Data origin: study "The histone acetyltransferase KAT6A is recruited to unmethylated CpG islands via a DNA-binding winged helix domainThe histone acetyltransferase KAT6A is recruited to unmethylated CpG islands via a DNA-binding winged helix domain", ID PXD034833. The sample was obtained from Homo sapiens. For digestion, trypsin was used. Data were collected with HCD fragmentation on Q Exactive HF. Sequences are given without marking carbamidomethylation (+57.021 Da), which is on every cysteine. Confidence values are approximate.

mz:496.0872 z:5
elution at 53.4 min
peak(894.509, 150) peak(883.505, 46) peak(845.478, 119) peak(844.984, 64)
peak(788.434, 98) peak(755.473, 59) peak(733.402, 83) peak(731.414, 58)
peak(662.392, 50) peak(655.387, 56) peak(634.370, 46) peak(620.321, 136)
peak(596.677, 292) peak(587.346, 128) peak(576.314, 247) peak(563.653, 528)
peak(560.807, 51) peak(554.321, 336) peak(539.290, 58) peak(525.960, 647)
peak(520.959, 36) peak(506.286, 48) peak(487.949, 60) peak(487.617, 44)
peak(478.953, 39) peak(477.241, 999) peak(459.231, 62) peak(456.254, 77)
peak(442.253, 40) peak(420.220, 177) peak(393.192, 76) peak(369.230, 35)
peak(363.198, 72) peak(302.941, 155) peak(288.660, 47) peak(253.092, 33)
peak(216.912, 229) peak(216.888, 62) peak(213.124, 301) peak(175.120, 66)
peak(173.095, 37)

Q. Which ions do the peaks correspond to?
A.
| m/z | ion |
|---|---|
| 175.12 | y1 |
| 363.20 | y3 |
| 420.22 | y4 |
| 477.24 | y5 |
| 576.31 | y6 |
| 288.66 | y6(2+) |
| 733.40 | y14(2+) |
| 456.25 | b4 |
| 655.39 | b6 |
| 883.51 | b8 |
| 442.25 | b8(2+) |
| 662.39 | b12(2+) |
| 487.62 | b13(3+) |
| 788.43 | b14(2+) |
| 525.96 | b14(3+) |
| 844.98 | b15(2+) |
| 563.65 | b15(3+) |
| 894.51 | b16(2+) |
| 596.68 | b16(3+) |
| 634.37 | b17(3+) |
| 173.10 | y3-H2O(2+) |
| 459.23 | y5-H2O |
| 253.09 | internal HD |
| 487.95 | b13(3+) 13C |

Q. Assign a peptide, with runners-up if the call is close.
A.
1. ALRDAKLDKAQIHDLVLVGGSTR - very strong, 99%

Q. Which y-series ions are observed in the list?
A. y1, y3, y4, y5, y6 and y14.

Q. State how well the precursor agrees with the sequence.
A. Theoretical m/z = 496.0857, thus error = +3.0 ppm.

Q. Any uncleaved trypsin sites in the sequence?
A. n = 3; after R3, K6 and K9.